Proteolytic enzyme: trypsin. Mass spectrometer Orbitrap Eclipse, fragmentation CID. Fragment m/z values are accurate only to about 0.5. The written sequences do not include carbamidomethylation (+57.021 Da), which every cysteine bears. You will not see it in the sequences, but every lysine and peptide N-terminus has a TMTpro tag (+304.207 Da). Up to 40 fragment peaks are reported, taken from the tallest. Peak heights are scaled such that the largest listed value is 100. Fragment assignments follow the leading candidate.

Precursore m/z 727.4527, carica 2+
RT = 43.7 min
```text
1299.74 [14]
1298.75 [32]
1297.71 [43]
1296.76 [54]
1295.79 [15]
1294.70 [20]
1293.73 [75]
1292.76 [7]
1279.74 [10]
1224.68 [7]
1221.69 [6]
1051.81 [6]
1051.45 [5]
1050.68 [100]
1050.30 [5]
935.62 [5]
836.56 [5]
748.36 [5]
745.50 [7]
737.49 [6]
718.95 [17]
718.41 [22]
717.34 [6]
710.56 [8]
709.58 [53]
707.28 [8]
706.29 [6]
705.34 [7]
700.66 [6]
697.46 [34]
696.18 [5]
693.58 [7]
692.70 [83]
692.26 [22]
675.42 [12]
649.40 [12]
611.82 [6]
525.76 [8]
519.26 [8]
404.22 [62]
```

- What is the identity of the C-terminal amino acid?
  Arginine (R).

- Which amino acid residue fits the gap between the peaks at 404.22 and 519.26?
  Difference 115.04, in line with aspartate (D) (residue mass 115.03).

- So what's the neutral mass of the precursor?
  Take the m/z, subtract 1.00728, multiply what remains by 2, and you get 1452.891 Da.

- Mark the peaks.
  404.22 [y4], 519.26 [y5 +D], 717.34 [y7 +VV], 737.49 [b1 +K], 836.56 [b2 +V], 935.62 [b3 +V], 1050.68 [b4 +D], 525.76 [b4^2+], 1279.74 [b7 +ATG], 709.58 [a1], 718.41 [precursor-18^2+]

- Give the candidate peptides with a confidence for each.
  KVVDATGR (99%)

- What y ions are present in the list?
  y4, y5 and y7.